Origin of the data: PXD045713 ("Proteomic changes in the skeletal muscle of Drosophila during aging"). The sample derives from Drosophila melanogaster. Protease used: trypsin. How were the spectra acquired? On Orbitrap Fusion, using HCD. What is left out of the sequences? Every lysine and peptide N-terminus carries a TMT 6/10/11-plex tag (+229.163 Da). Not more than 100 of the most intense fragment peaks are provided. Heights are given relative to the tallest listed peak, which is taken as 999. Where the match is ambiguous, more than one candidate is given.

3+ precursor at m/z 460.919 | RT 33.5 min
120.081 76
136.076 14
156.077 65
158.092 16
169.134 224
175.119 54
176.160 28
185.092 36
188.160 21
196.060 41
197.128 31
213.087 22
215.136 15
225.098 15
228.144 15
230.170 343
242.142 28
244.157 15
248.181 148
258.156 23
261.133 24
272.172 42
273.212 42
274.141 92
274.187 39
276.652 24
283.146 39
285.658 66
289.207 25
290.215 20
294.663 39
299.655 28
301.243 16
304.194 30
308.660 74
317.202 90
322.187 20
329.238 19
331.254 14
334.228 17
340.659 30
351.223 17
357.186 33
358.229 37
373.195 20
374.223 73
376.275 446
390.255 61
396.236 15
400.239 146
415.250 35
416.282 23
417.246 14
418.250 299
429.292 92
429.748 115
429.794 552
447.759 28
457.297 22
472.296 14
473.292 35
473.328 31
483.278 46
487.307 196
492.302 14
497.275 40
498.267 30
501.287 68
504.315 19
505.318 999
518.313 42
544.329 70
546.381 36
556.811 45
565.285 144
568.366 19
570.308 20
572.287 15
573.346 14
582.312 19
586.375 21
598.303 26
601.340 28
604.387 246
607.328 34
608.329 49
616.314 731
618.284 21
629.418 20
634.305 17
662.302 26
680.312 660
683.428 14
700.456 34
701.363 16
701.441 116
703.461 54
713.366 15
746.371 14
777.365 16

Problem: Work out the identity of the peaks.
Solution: 169.13 = int. PV-CO | 185.09 = int. DP-CO | 197.13 = int. PV | 213.09 = int. DP | 230.17 = cleaved tag | 244.16 = y(2)-H2O^2 | 289.21 = a(1) | 317.20 = b(1) | 351.22 = y(4)^2 | 376.28 = y(1) | 390.26 = a(2) | 400.24 = b(2)-H2O | 418.25 = b(2) | 487.31 = y(2)-H2O | 501.29 = b(3)-CH4SO | 505.32 = y(2) | 565.29 = b(3) | 586.38 = y(3)-H2O | 604.39 = y(3) | 616.31 = b(4)-CH4SO | 662.30 = b(4)-H2O | 680.31 = b(4) | 683.43 = y(4)-H2O | 701.44 = y(4) | 713.37 = b(5)-CH4SO | 777.37 = b(5)

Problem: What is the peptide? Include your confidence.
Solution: STM(ox)DPVEK (prob. 99%)

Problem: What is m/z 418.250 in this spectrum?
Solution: Peak m/z 418.250 -> b(2): the first 2 residues (ST), charge 1+.